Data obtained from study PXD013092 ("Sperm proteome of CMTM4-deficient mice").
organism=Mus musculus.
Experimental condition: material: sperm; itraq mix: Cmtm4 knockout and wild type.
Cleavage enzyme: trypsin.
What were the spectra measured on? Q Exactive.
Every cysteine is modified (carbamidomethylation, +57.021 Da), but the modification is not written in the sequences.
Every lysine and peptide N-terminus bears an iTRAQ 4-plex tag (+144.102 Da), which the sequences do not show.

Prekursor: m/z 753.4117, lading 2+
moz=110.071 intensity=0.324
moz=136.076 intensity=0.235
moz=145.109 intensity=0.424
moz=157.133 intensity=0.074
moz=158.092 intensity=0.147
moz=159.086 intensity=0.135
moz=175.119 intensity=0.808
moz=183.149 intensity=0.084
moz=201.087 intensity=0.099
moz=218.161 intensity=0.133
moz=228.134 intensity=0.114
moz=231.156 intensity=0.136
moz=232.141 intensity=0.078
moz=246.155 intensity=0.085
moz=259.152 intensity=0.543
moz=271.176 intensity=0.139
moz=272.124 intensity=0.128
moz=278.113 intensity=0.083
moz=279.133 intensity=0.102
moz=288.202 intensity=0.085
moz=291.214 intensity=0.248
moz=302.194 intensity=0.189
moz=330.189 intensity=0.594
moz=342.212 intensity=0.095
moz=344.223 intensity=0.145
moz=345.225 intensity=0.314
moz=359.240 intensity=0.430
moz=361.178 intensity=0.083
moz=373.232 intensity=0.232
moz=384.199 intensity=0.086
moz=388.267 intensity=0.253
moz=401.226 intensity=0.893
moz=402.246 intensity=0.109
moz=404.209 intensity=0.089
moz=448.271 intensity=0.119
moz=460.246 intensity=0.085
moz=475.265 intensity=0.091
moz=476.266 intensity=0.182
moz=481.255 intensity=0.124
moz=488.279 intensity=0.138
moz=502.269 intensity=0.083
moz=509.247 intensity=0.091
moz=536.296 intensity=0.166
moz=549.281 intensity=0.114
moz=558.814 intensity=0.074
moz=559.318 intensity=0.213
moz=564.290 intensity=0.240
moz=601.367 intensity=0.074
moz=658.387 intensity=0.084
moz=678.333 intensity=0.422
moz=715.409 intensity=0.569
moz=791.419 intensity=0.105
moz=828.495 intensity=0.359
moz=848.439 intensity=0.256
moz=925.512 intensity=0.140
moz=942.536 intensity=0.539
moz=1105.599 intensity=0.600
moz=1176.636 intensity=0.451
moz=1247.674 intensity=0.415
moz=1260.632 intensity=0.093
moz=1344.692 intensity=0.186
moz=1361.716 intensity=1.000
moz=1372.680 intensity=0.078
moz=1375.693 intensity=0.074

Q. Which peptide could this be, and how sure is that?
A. NAAYNLGVAEAIR
P(correct): 99%

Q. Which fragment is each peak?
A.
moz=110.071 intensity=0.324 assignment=?
moz=136.076 intensity=0.235 assignment=imm Y
moz=145.109 intensity=0.424 assignment=tag ion
moz=157.133 intensity=0.074 assignment=?
moz=158.092 intensity=0.147 assignment=y1-NH3+
moz=159.086 intensity=0.135 assignment=?
moz=175.119 intensity=0.808 assignment=y1+
moz=183.149 intensity=0.084 assignment=?
moz=201.087 intensity=0.099 assignment=int(AE)
moz=218.161 intensity=0.133 assignment=?
moz=228.134 intensity=0.114 assignment=int(NL)
moz=231.156 intensity=0.136 assignment=a1+
moz=232.141 intensity=0.078 assignment=?
moz=246.155 intensity=0.085 assignment=?
moz=259.152 intensity=0.543 assignment=b1+
moz=271.176 intensity=0.139 assignment=y2-NH3+
moz=272.124 intensity=0.128 assignment=int(AEA)
moz=278.113 intensity=0.083 assignment=int(YN)
moz=279.133 intensity=0.102 assignment=?
moz=288.202 intensity=0.085 assignment=y2+
moz=291.214 intensity=0.248 assignment=?
moz=302.194 intensity=0.189 assignment=a2+
moz=330.189 intensity=0.594 assignment=b2+
moz=342.212 intensity=0.095 assignment=y3-NH3+
moz=344.223 intensity=0.145 assignment=?
moz=345.225 intensity=0.314 assignment=?
moz=359.240 intensity=0.430 assignment=y3+
moz=361.178 intensity=0.083 assignment=?
moz=373.232 intensity=0.232 assignment=a3+
moz=384.199 intensity=0.086 assignment=b3-NH3+
moz=388.267 intensity=0.253 assignment=?
moz=401.226 intensity=0.893 assignment=b3+
moz=402.246 intensity=0.109 assignment=?
moz=404.209 intensity=0.089 assignment=?
moz=448.271 intensity=0.119 assignment=?
moz=460.246 intensity=0.085 assignment=?
moz=475.265 intensity=0.091 assignment=?
moz=476.266 intensity=0.182 assignment=?
moz=481.255 intensity=0.124 assignment=?
moz=488.279 intensity=0.138 assignment=y4+
moz=502.269 intensity=0.083 assignment=?
moz=509.247 intensity=0.091 assignment=?
moz=536.296 intensity=0.166 assignment=a4+
moz=549.281 intensity=0.114 assignment=?
moz=558.814 intensity=0.074 assignment=?
moz=559.318 intensity=0.213 assignment=y5+
moz=564.290 intensity=0.240 assignment=b4+
moz=601.367 intensity=0.074 assignment=?
moz=658.387 intensity=0.084 assignment=y6+
moz=678.333 intensity=0.422 assignment=b5+
moz=715.409 intensity=0.569 assignment=y7+
moz=791.419 intensity=0.105 assignment=b6+
moz=828.495 intensity=0.359 assignment=y8+
moz=848.439 intensity=0.256 assignment=b7+
moz=925.512 intensity=0.140 assignment=y9-NH3+
moz=942.536 intensity=0.539 assignment=y9+
moz=1105.599 intensity=0.600 assignment=y10+
moz=1176.636 intensity=0.451 assignment=y11+
moz=1247.674 intensity=0.415 assignment=y12+
moz=1260.632 intensity=0.093 assignment=?
moz=1344.692 intensity=0.186 assignment=?
moz=1361.716 intensity=1.000 assignment=?
moz=1372.680 intensity=0.078 assignment=?
moz=1375.693 intensity=0.074 assignment=?

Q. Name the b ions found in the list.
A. b1, b2, b3, b4, b5, b6 and b7.

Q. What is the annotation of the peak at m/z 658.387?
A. You are looking at y6+ at m/z 658.387, which corresponds to the last 6 residues (VAEAIR), charge 1+.

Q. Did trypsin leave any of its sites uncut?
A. No, none.

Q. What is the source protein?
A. Coiled-coil domain-containing protein 81 (Ccdc81, Q9D5W4), residues 386 to 398.